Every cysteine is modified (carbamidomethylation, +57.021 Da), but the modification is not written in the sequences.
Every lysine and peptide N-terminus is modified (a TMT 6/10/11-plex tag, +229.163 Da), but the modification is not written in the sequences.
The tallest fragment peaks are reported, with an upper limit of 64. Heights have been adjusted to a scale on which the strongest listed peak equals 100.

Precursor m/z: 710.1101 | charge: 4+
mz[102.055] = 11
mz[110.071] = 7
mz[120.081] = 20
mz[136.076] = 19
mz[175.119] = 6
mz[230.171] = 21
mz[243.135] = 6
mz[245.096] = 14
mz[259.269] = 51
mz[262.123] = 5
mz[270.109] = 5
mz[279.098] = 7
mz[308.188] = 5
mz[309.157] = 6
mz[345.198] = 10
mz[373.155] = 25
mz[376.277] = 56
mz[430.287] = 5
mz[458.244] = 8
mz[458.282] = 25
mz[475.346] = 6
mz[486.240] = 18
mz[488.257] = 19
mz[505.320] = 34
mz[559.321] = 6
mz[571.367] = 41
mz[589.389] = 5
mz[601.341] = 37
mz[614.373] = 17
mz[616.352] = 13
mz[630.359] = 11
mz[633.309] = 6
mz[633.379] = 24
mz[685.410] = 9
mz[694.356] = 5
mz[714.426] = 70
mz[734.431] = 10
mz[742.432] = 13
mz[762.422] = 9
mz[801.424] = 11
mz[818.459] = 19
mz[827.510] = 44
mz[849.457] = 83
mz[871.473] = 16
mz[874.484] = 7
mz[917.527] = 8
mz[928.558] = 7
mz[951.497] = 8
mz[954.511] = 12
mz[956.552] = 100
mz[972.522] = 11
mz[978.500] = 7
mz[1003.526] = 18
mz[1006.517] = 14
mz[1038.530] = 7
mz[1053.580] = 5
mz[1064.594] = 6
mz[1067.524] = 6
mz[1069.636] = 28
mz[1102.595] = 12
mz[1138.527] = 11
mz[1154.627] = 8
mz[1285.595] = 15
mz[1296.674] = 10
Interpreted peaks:
175.119	y1 +R
694.356	y6
1067.524	y9 +EML
345.198	b1 +D
458.282	b2 +L
571.367	b3 +L
734.431	b4 +Y
849.457	b5 +D
559.321	y5-64
630.359	y6-64
874.484	y8-64
1003.526	y9-64
1102.595	y10-64
1296.674	y12-64
430.287	a2
102.055	Imm-E
110.071	Imm-H
136.076	Imm-Y
230.171	tag ion
Candidate: DLLYDVGTEEIGHVEMLATM(+15.99)ISR
Confidence: very likely, 85%
Other contenders: DLLYDVGTEEIGHVEM(+15.99)LATMISR - long shot, 5%
The doubt is over which residue is modified.
Matched intensity: 28%; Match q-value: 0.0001; Protein match: Uncharacterized protein YjqC (yjqC, O34423); Location: 57-79; Measured neutral mass: 2836.411 Da
Probably mixed in: EEILLEIPM(+15.99)QIFCESEQEK, charge 4, m/z 710.62; its peaks: y1 376.277, b2 488.257, y2 505.320, b3 601.341, y3 633.379, b4 714.426, y4 762.422, b5 827.510, b6 956.552, y6 978.500, b7 1069.636, y7 1138.527, y8 1285.595

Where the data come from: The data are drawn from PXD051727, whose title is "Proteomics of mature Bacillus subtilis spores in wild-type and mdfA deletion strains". The sample comes from Bacillus subtilis PY79. Recorded for this sample: strain: PY79; material: mature spores; extract: high pH reversed-phase peptide fraction; fraction: 3. Digested with trypsin. Which instrument? Orbitrap Fusion.